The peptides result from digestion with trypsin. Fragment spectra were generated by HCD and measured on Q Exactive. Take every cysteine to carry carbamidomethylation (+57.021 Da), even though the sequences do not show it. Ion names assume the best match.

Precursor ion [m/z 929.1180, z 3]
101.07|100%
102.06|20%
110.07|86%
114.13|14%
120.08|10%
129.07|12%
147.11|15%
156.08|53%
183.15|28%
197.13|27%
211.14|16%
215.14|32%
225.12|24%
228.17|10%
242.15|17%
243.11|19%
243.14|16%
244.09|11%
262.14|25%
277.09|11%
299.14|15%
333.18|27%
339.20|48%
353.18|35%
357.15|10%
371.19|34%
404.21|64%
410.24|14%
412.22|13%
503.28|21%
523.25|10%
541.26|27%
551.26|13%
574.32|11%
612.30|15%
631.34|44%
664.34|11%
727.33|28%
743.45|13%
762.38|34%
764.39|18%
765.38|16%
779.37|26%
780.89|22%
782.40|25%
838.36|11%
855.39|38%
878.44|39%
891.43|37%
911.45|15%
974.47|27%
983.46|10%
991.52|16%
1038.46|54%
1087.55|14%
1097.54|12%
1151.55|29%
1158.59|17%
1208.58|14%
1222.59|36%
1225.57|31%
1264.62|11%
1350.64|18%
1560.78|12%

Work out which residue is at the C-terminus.
Lysine, i.e. K.

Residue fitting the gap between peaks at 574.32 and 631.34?
Subtraction gives 57.02, which matches the residue mass of glycine (G) (57.02).

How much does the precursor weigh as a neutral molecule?
2784.332 Da, from (m/z − 1.00728) × 3.

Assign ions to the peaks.
101.07 immonium Q, 102.06 a1, 129.07 internal GA, 147.11 y1, 183.15 internal PL-CO, 211.14 internal PL, 215.14 a2, 225.12 b2-H2O, 242.15 internal LQ, 243.14 b2, 244.09 internal DQ, 262.14 y2, 277.09 internal M[Oxidation]E, 299.14 internal PSN, 333.18 y3, 339.20 internal LQP, 353.18 b3-H2O, 371.19 b3, 404.21 y4, 410.24 internal PLQA, 412.22 internal PSNL, 503.28 y5, 541.26 internal PSNLE, 574.32 y6, 612.30 internal PSNLEA, 631.34 y7, 762.38 y8, 764.39 b7-H2O, 765.38 b7-NH3, 780.89 y15^2, 782.40 b7, 891.43 y9, 911.45 b8, 974.47 y10-CH4SO, 1038.46 y10, 1087.55 y11-CH4SO, 1151.55 y11, 1158.59 y12-CH4SO, 1222.59 y12, 1225.57 b11, 1350.64 y13, 1560.78 y15

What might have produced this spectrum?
{"ELQPSNLEADQPLQAIM[Oxidation]EMGAVAADK": 0.99}

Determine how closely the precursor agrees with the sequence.
The theoretical value, m/z 929.1176, yields a relative error of +0.4 ppm.

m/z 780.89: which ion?
m/z 780.89 is labelled y15^2, which refers to the last 15 residues (PLQAIMEMGAVAADK), charge 2+.

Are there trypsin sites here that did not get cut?
None.

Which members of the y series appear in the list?
y1, y2, y3, y4, y5, y6, y7, y8, y9, y10, y11, y12, y13 and y15.